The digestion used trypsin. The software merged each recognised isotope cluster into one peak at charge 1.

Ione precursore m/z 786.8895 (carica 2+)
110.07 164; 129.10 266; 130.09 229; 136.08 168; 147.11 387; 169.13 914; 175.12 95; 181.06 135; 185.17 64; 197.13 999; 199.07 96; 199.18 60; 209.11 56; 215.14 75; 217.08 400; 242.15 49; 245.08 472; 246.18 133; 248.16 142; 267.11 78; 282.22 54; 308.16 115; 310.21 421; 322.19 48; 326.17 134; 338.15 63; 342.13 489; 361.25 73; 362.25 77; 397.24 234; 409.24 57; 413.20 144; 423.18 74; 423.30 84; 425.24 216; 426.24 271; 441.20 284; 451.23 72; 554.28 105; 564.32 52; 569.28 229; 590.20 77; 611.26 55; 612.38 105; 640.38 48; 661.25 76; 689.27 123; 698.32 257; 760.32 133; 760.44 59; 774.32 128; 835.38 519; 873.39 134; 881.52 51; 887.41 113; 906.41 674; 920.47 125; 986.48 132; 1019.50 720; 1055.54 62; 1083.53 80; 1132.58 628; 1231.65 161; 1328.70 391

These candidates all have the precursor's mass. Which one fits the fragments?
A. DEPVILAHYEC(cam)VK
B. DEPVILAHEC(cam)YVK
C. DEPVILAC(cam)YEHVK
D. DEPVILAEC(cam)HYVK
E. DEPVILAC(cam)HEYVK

Select B (DEPVILAHEC(cam)YVK).

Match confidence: 99%
Identified fragments:
int. PV: 197.13
int. PV-CO: 169.13
y_8: 1019.50
y_7: 906.41
y_9: 1132.58
y_6: 835.38
b_3: 342.13
b_2: 245.08
int. PVI: 310.21
a_2: 217.08
y_11: 1328.70
y_1: 147.11
b_4: 441.20
y_1-H2O: 129.10
y_5: 698.32
y_4: 569.28
y_1-NH3: 130.09
imm. Y: 136.08
imm. H: 110.07
y_10: 1231.65
a_4: 413.20
int. EPV: 326.17
y_2: 246.18
int. EPV-H2O: 308.16
b_5: 554.28
int. PVIL: 423.30
int. HE: 267.11
int. HEC(cam)Y: 590.20
b_4-H2O: 423.18
int. LAHE: 451.23
int. AHE: 338.15
y_3: 409.24
int. AH: 209.11
int. LAH: 322.19